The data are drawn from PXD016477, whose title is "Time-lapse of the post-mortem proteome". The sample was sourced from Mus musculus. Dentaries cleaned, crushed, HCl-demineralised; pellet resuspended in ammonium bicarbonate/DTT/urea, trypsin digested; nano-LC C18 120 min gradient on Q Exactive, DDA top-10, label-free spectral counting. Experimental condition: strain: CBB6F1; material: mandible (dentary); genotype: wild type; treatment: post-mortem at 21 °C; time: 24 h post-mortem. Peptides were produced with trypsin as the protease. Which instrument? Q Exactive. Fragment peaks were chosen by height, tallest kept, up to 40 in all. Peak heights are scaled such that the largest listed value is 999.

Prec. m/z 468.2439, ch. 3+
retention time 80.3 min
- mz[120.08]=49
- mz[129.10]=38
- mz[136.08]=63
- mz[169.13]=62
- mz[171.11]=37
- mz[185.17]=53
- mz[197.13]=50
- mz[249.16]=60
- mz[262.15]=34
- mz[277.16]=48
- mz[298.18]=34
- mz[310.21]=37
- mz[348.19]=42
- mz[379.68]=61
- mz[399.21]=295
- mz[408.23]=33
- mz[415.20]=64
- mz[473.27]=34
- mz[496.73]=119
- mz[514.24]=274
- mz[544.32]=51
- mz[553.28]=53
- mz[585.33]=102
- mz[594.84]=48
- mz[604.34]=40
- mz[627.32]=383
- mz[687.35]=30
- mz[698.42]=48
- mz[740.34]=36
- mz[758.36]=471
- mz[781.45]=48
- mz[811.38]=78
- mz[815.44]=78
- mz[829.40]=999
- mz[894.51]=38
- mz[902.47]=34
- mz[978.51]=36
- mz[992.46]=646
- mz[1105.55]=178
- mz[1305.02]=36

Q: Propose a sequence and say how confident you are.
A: TPVLYAMLDHSR, 99%

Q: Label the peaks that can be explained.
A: 262.15 is y_2, 399.21 is y_3, 514.24 is y_4, 627.32 is y_5, 758.36 is y_6, 379.68 is y_6²⁺, 829.40 is y_7, 415.20 is y_7²⁺, 992.46 is y_8, 496.73 is y_8²⁺, 1105.55 is y_9, 553.28 is y_9²⁺, 298.18 is b_3, 171.11 is a_2, 169.13 is int. PV-CO, 197.13 is int. PV, 249.16 is int. LY-CO, 277.16 is int. LY, 310.21 is int. PVL, 348.19 is int. LYA, 473.27 is int. PVLY, 544.32 is int. PVLYA, 136.08 is Imm-Y